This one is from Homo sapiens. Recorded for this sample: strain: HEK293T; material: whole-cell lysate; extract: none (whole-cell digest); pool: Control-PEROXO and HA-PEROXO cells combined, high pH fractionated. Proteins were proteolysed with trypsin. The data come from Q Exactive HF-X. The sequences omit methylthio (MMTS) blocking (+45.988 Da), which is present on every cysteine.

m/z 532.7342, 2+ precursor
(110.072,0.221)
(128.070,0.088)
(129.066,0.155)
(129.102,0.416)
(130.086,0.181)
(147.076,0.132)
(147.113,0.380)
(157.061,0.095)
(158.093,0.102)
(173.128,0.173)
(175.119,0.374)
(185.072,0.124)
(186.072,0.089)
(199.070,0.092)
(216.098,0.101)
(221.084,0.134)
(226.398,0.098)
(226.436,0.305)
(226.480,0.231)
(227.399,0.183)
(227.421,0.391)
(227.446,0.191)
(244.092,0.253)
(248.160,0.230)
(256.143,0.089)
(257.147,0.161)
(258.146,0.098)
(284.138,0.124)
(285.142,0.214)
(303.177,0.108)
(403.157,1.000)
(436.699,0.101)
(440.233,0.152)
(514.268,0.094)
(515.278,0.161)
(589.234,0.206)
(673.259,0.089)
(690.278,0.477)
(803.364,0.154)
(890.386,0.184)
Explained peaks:
110.072: imm. H
147.076: a2
157.061: b2-H2O
158.093: y1-NH3
175.119: y1
244.092: b3-H2O
303.177: y2
436.699: y7-H2O 2+
440.233: y3
589.234: y4
673.259: y5-NH3
690.278: y5
803.364: y6
890.386: y7
Peptide: SSSLTCHQR (confidence 0.99)
Modified residues: only the fixed ones
Elemental formula: C40H69N15O15S2
Precursor error: -0.0 ppm
Share of listed intensity explained: 32%
Bonds covered: 7 of 8
Neutral mass: 1063.454 Da